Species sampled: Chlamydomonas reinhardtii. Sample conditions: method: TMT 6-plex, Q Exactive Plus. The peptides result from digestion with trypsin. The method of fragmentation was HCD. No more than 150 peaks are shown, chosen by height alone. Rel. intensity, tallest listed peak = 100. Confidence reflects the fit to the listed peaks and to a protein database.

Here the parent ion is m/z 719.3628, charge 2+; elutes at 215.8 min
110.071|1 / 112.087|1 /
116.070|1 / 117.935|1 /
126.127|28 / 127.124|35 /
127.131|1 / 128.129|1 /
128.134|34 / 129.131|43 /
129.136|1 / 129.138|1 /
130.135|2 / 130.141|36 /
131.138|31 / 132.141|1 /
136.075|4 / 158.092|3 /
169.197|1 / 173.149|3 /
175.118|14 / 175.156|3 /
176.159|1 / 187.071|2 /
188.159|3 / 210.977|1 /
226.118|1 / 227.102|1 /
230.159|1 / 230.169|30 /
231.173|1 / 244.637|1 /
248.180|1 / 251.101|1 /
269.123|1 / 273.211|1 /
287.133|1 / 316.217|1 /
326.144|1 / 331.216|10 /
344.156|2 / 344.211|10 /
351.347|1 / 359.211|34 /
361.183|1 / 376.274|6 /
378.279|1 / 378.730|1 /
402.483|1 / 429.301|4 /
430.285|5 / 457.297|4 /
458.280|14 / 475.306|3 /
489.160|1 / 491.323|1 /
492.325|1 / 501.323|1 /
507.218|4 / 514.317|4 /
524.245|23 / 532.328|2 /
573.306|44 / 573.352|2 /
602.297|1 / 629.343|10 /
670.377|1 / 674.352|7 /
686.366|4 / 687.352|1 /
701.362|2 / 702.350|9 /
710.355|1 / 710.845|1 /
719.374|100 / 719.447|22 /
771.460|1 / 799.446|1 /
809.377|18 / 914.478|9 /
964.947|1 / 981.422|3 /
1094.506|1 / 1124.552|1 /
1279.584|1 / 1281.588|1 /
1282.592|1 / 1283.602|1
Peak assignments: 175.118: y1 +R, 361.183: y3 +GQ[+0.9840], 524.245: y4 +Y, 809.377: y7 +GID, 981.422: y9 +GD, 1094.506: y10 +L, 344.211: b1 +[+229.1629]-N, 457.297: b2 +L, 514.317: b3 +G, 629.343: b4 +D, 686.366: b5 +G, 799.446: b6 +I, 914.478: b7 +D, 158.092: y1-NH3, 287.133: y2-NH3, 344.156: y3-NH3, 507.218: y4-NH3, 316.217: a1, 429.301: a2, 710.355: precursor-H2O++, 710.845: precursor-NH3++, 112.087: imm R-NH3, 136.075: imm Y, 230.169: intact tag, 126.127: tag reporter, 127.124: tag reporter, 127.131: tag reporter, 128.129: tag reporter, 128.134: tag reporter, 129.131: tag reporter, 129.136: tag reporter, 129.138: tag reporter, 130.135: tag reporter, 130.141: tag reporter, 131.138: tag reporter, 132.141: tag reporter isotope, 231.173: intact tag isotope
Suggested sequence: [+229.1629]-NLGDGIDYGQ[+0.9840]R [0.99]
PTMs: a TMT 6/10/11-plex tag on the N-terminus and deamidation on Q10
Calculated mass: 1436.7099 Da
Share of listed intensity explained: 55%
Cleavages seen: 9 of 10
Species: Chlamydomonas reinhardtii
Precursor neutral mass: 1436.711 Da
Order not fixed by the main ion series: G9-Q10